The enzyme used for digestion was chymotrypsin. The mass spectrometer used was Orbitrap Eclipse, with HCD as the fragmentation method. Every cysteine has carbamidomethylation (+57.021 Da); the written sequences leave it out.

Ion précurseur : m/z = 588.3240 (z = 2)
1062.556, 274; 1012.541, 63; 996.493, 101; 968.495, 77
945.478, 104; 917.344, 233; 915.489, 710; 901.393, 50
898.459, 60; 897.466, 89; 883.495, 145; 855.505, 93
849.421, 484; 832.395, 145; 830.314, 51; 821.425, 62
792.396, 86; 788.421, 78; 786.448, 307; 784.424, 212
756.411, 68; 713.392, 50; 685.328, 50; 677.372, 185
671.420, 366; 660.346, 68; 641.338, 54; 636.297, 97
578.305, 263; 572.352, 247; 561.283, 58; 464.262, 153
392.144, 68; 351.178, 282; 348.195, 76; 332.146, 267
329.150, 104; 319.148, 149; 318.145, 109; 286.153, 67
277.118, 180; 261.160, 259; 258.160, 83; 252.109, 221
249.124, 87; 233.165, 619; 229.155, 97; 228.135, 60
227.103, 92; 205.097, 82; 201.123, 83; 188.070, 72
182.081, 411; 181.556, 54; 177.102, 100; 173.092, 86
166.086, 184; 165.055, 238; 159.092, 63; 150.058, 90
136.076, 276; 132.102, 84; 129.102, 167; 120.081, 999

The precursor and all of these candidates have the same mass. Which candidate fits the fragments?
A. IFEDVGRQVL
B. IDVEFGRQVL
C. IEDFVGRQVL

Answer: A
Matches (b and y ions) = 8 for A, 4 for B and 5 for C.

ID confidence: 99%
Peaks accounted for: 120.081 -> immonium F; 915.489 -> y8; 233.165 -> a2; 671.420 -> y6; 786.448 -> y7; 1062.556 -> y9; 261.160 -> b2; 572.352 -> y5; 945.478 -> b8; 132.102 -> y1; 392.144 -> int(FED); 898.459 -> y8-NH3